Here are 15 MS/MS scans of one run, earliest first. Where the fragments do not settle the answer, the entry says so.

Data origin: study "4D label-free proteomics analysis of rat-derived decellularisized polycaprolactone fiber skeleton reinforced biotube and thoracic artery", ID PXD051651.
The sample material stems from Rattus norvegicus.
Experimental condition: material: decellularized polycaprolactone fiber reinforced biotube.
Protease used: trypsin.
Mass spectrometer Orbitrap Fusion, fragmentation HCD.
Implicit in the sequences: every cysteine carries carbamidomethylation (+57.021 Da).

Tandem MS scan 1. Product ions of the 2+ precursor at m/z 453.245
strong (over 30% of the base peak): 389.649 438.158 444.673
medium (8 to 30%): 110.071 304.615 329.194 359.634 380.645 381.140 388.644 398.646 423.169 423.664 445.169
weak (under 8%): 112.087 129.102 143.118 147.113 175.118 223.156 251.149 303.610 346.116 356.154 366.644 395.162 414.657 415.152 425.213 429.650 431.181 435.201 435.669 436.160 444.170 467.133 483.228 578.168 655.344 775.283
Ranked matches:
1. HIHELEK, probability 0.80
Ions assigned:
- H immonium, 110.071
- y1-H2O+, 129.102
- y1+, 147.113
- a2+, 223.156
- b2+, 251.149
- y5+, 655.344

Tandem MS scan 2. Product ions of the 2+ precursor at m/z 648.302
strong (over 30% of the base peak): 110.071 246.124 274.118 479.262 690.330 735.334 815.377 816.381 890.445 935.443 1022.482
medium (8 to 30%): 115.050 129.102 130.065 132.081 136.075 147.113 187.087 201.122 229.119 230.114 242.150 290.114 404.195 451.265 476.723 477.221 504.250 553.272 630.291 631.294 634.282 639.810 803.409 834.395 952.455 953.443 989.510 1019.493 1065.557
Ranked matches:
1. SWSTVTTECPK, probability 0.99
Cleavages seen: 7 of 10
Ions assigned:
- y1-H2O+, 129.102
- y1+, 147.113
- a2+, 246.124
- b2+, 274.118
- y3+, 404.195
- y5+, 634.282
- y6+, 735.334
- y7-H2O+, 816.381
- y7+, 834.395
- y8+, 935.443
- y9+, 1022.482

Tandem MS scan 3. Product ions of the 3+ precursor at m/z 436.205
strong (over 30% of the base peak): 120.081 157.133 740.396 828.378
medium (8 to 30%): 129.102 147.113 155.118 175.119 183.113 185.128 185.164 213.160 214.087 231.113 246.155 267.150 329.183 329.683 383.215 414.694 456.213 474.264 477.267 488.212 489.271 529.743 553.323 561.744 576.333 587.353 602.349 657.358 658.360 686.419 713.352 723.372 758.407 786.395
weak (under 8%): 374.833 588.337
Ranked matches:
1. AIFM[Oxidation]DCGIHAR, probability 0.99
Cleavages seen: 8 of 10
Ions assigned:
- F immonium, 120.081
- a2+, 157.133
- y1+, 175.119
- b2+, 185.128
- y2+, 246.155
- y9+++, 374.833
- y3+, 383.215
- y7++, 414.694
- y8-CH4SO++, 456.213
- y8++, 488.212
- y9-CH4SO++, 529.743
- y5+, 553.323
- y9++, 561.744
- y6+, 713.352
- y7+, 828.378

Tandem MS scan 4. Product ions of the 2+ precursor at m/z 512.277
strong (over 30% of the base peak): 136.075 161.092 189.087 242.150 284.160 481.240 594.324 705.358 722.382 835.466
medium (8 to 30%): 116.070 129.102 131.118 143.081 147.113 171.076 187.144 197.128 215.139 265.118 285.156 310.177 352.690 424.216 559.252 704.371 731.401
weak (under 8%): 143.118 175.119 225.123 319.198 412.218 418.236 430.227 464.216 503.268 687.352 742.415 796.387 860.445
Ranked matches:
1. STIQLGNYK, probability 0.99
Cleavages seen: 7 of 8
Ions assigned:
- y1-H2O+, 129.102
- Y immonium, 136.075
- y1+, 147.113
- a2+, 161.092
- b2-H2O+, 171.076
- int. TI-CO, 187.144
- b2+, 189.087
- int. TI-H2O, 197.128
- int. TI, 215.139
- int. IQ, 242.150
- b3-H2O+, 284.160
- int. LGN, 285.156
- y2+, 310.177
- b4-H2O+, 412.218
- y7++, 418.236
- y3+, 424.216
- b4+, 430.227
- y4-NH3+, 464.216
- y4+, 481.240
- prec-H2O++, 503.268
- y5+, 594.324
- y6-NH3+, 705.358
- y6+, 722.382
- y7+, 835.466

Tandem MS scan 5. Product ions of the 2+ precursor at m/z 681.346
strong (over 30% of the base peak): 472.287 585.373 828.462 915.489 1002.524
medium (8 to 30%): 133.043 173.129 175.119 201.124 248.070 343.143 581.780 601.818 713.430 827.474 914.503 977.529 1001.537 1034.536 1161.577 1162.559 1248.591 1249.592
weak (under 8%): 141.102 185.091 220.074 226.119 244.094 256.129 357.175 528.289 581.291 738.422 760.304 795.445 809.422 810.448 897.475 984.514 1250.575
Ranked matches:
1. ISCSSNQLPTVR, probability 0.99
Cleavages seen: 9 of 11
Ions assigned:
- C(cam) immonium, 133.043
- a2+, 173.129
- y1+, 175.119
- b2+, 201.124
- int. SC-CO, 220.074
- int. SC, 248.070
- b3-H2O+, 343.143
- y4+, 472.287
- y10++, 581.291
- y5+, 585.373
- y6+, 713.430
- y7-NH3+, 810.448
- y7+, 827.474
- y8-NH3+, 897.475
- y8+, 914.503
- y9-NH3+, 984.514
- y9+, 1001.537
- y10+, 1161.577
- y11+, 1248.591

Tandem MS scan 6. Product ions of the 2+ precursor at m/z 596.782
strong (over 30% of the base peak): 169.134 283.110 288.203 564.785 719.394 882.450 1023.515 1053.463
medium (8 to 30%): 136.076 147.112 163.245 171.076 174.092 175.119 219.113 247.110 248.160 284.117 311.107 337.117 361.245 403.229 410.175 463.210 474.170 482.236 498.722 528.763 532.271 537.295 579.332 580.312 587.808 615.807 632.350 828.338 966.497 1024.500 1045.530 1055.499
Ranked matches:
1. M[Oxidation]YYSGVDLTK, probability 0.99
Cleavages seen: 6 of 9
Ions assigned:
- Y immonium, 136.076
- y1+, 147.112
- b2-CH4SO+, 247.110
- y2+, 248.160
- a2+, 283.110
- b2+, 311.107
- y3+, 361.245
- b3+, 474.170
- prec-CH4SO++, 564.785
- y7+, 719.394
- y8+, 882.450
- y9+, 1045.530

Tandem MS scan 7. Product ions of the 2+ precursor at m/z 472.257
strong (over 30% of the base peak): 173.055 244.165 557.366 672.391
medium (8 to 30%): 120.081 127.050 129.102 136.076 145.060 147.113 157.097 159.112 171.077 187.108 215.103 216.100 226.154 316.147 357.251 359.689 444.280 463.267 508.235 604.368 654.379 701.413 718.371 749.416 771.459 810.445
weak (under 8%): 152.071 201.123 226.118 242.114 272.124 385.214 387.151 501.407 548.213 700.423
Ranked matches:
1. GDVDLSLPK, probability 0.50
2. GDVDISLPK, probability 0.50
I/L variants: identical fragment masses.
Ions assigned, taking the likeliest candidate:
- y1-H2O+, 129.102
- a2+, 145.060
- y1+, 147.113
- b2+, 173.055
- int. DV-CO, 187.108
- int. LS, 201.123
- int. DV, 215.103
- y2-H2O+, 226.154
- y2+, 244.165
- b3+, 272.124
- y3+, 357.251
- b4+, 387.151
- y4+, 444.280
- y5+, 557.366
- y6-H2O+, 654.379
- y6+, 672.391
- y7+, 771.459

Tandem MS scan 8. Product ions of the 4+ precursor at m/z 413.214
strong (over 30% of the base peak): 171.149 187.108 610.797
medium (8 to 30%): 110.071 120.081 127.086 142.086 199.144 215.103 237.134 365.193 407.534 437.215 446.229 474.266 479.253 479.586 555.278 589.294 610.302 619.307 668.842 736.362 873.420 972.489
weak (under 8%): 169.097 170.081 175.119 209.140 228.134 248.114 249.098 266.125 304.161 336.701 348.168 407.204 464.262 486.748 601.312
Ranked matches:
1. DVVVQHVHFDGLER, probability 0.99
Cleavages seen: 11 of 13
Ions assigned:
- H immonium, 110.071
- F immonium, 120.081
- int. VV-CO, 171.149
- y1+, 175.119
- a2+, 187.108
- int. VV, 199.144
- int. HV-CO, 209.140
- b2+, 215.103
- int. VQ, 228.134
- int. HV, 237.134
- int. QH, 266.125
- y2+, 304.161
- int. VQH, 365.193
- y7++, 437.215
- y11+++, 446.229
- int. VVQH, 464.262
- y4+, 474.266
- y12+++, 479.253
- y12+++ 13C, 479.586
- y8++, 486.748
- y9++, 555.278
- y5+, 589.294
- y10-H2O++, 610.302
- y10-NH3++, 610.797
- y10++, 619.307
- y11++, 668.842
- y6+, 736.362
- y7+, 873.420
- y8+, 972.489

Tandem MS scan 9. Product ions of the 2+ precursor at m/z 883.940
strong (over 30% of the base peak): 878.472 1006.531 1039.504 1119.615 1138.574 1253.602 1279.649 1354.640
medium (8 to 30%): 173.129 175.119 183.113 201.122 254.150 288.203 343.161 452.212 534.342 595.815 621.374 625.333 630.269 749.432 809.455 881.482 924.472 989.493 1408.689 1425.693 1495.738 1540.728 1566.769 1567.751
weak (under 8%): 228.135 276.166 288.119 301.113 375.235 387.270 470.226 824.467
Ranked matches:
1. VTASECIQEQSFVIR, probability 0.99
Cleavages seen: 13 of 14
Ions assigned:
- a2+, 173.129
- y1+, 175.119
- b2-H2O+, 183.113
- b2+, 201.122
- b3-H2O+, 254.150
- int. ASE, 288.119
- y2+, 288.203
- y3+, 387.270
- b5-H2O+, 470.226
- y4+, 534.342
- y5+, 621.374
- y6+, 749.432
- y7+, 878.472
- y8+, 1006.531
- y9+, 1119.615
- y10+, 1279.649
- y11+, 1408.689
- y12+, 1495.738
- y13+, 1566.769

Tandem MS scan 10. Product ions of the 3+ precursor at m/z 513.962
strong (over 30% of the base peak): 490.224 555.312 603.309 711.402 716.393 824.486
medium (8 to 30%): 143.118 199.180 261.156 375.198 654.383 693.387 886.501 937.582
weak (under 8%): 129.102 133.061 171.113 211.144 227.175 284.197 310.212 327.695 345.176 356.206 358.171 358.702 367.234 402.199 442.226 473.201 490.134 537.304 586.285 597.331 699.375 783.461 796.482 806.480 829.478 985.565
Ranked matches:
1. KSEPLVGIILDNGGK, probability 0.99
Cleavages seen: 10 of 14
Ions assigned:
- y1-H2O+, 129.102
- int. GI-CO, 143.118
- int. GI, 171.113
- int. II-CO, 199.180
- int. PL, 211.144
- int. II, 227.175
- y3+, 261.156
- int. GII, 284.197
- int. PLV, 310.212
- b6++, 327.695
- b3+, 345.176
- b7++, 356.206
- y4-NH3+, 358.171
- y7++, 358.702
- int. PLVG, 367.234
- y4+, 375.198
- b4+, 442.226
- y5-NH3+, 473.201
- y5+, 490.224
- b5-H2O+, 537.304
- b5+, 555.312
- y6-NH3+, 586.285
- y6+, 603.309
- b6+, 654.383
- b7-H2O+, 693.387
- b7+, 711.402
- y7+, 716.393
- b8-H2O+, 806.480
- b8+, 824.486
- y8+, 829.478
- y9+, 886.501
- y10+, 985.565

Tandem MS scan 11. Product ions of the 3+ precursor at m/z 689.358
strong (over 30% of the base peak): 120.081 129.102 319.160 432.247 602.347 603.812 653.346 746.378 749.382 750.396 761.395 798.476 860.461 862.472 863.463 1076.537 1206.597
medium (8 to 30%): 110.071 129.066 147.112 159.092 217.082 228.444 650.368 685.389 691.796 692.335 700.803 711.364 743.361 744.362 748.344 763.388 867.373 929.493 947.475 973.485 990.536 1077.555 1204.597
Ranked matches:
1. KFVGGSGQVSEQIM[Oxidation]GLLGDK, probability 0.90
Cleavages seen: 9 of 19
Ions assigned:
- F immonium, 120.081
- y1-H2O+, 129.102
- y1+, 147.112
- int. SE, 217.082
- y3+, 319.160
- y4+, 432.247
- y6+, 602.347
- y11++, 603.812
- y12++, 653.346
- y7-CH4SO+, 685.389
- b8-NH3+, 744.362
- y7+, 749.382
- b8+, 761.395
- y8-CH4SO+, 798.476
- b9+, 860.461
- y8+, 862.472
- b10-H2O+, 929.493
- y9-NH3+, 973.485
- y9+, 990.536
- b11+, 1076.537
- b12+, 1204.597
- y11+, 1206.597

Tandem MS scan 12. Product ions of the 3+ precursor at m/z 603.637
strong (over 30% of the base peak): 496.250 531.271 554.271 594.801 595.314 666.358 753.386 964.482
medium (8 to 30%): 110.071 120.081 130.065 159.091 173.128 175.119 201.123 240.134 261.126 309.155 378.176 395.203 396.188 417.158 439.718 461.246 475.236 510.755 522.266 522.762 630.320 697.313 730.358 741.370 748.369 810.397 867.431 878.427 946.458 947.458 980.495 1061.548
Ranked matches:
1. VTIM[Oxidation]WTPPNSAVTGYR, probability 0.99
Cleavages seen: 11 of 15
Ions assigned:
- W immonium, 159.091
- a2+, 173.128
- y1+, 175.119
- b2+, 201.123
- int. IM[Oxidation], 261.126
- int. PPN, 309.155
- y3-NH3+, 378.176
- y3+, 395.203
- int. PPNS, 396.188
- b4+, 461.246
- y4+, 496.250
- y10-H2O++, 522.266
- y10-NH3++, 522.762
- y10++, 531.271
- y5+, 595.314
- y6+, 666.358
- b6-H2O+, 730.358
- b6+, 748.369
- y7+, 753.386
- y8+, 867.431
- y9-NH3+, 947.458
- y9+, 964.482

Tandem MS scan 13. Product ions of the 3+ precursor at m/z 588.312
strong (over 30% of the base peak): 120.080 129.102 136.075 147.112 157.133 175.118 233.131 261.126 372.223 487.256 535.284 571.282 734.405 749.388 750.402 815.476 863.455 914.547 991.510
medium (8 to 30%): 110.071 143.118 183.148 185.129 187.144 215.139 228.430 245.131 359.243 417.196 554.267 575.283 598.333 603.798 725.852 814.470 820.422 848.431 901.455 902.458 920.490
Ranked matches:
1. ITSDLLSNGIDVYPQK, probability 0.90
Cleavages seen: 7 of 15
Ions assigned:
- y1-H2O+, 129.102
- Y immonium, 136.075
- y1+, 147.112
- a2+, 187.144
- b2+, 215.139
- y3+, 372.223
- b4+, 417.196
- y4+, 535.284
- y6+, 749.388
- b9+, 901.455
- y8-NH3+, 902.458

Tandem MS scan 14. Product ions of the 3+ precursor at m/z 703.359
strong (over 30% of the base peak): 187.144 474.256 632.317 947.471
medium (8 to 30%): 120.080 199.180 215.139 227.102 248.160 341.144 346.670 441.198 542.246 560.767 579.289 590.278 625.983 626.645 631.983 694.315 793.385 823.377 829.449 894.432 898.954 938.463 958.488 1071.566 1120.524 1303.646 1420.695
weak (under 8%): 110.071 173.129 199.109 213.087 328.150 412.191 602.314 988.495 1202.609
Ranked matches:
1. TLPGDAIHTMIENLQPETK, probability 0.99
Cleavages seen: 10 of 18
Ions assigned:
- H immonium, 110.071
- a2+, 187.144
- int. PE-CO, 199.109
- b2+, 215.139
- int. PE, 227.102
- y2+, 248.160
- int. PET, 328.150
- int. PGDA, 341.144
- y4+, 474.256
- y5+, 602.314
- y17+++, 631.983
- y17+++ 13C, 632.317
- y7+, 829.449
- y16++, 898.954
- y17-H2O++, 938.463
- y17++, 947.471
- y8+, 958.488
- y9+, 1071.566
- y10+, 1202.609
- y11+, 1303.646

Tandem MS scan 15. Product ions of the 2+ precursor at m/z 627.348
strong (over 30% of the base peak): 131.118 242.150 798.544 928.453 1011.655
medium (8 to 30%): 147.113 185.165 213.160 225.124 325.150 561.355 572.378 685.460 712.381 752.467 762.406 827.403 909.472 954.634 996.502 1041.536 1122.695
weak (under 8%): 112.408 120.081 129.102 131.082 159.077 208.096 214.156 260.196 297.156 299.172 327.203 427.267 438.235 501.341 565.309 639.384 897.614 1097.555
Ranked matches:
1. VLITDFFGSVR, probability 0.99
Cleavages seen: 5 of 10
Ions assigned:
- F immonium, 120.081
- a2+, 185.165
- b2+, 213.160
- y5+, 565.309
- y6+, 712.381
- y7+, 827.403
- y8+, 928.453
- y9+, 1041.536
Likely also present: LQGGVLLAQILK, 2+, precursor 626.90. Ions: y1+ 147.113, b2+ 242.150, y2+ 260.196, b3+ 299.172, y4+ 501.341, y5+ 572.378, y6+ 685.460, b8+ 752.467, y7+ 798.544, y8+ 897.614, y9+ 954.634, y10+ 1011.655